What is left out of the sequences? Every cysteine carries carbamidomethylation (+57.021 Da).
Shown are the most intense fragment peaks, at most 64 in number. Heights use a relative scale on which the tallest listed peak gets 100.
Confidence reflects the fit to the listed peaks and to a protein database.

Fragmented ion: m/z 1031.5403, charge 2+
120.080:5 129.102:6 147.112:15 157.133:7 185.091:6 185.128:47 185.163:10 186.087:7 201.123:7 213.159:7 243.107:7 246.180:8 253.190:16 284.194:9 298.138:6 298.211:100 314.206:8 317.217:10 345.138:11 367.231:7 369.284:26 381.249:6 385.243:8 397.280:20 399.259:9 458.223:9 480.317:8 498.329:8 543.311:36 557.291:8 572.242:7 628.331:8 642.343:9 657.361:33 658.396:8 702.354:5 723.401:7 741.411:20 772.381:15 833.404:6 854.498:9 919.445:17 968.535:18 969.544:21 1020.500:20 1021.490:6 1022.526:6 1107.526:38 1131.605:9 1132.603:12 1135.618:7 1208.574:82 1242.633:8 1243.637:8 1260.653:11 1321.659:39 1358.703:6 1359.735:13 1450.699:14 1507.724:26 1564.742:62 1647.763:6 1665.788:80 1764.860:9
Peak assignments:
- immonium F, 120.08
- y(1)-18, 129.10
- y(1), 147.11
- a(2), 157.13
- b(2), 185.13
- internal LV-28, 185.16
- internal VT, 201.12
- internal LV, 213.16
- y(2), 246.18
- internal ALV, 284.19
- internal PEA, 298.14
- b(3), 298.21
- internal LVT, 314.21
- y(3), 317.22
- internal TGGE, 345.14
- a(4), 369.28
- internal ALVT, 385.24
- b(4), 397.28
- b(5)-18, 480.32
- b(5), 498.33
- y(5), 543.31
- b(8)-18, 723.40
- b(8), 741.41
- y(7), 772.38
- y(16)^2+, 833.40
- b(9), 854.50
- y(8), 919.45
- y(9), 1020.50
- parent-18^2+, 1022.53
- y(10), 1107.53
- y(11), 1208.57
- y(12), 1321.66
- y(13), 1450.70
- y(14), 1507.72
- y(15), 1564.74
- y(16), 1665.79
- y(17), 1764.86
Candidate sequences:
- LALVTGGEITSTFDNPEAVK (0.99)
Backbone bonds with an ion: 16 of 19
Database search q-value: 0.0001
Neutral mass: 2061.066 Da
Stretches of unproven order: L1-A2, D14-N15, P16-E17

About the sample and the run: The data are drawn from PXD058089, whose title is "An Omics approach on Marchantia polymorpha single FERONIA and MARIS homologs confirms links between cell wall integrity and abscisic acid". The sample under study is from Marchantia polymorpha. Experimental condition: run type: fraction series; material: thallus with rhizoids; pooled conditions: Tak-1, Tak-2, Mpfer-1, Mpmri-1; extract: strong cation exchange fractionation; fraction: SCX fraction 6. Peptides were generated by digestion with trypsin. The instrument in this experiment was Q Exactive Plus; ions were fragmented by HCD.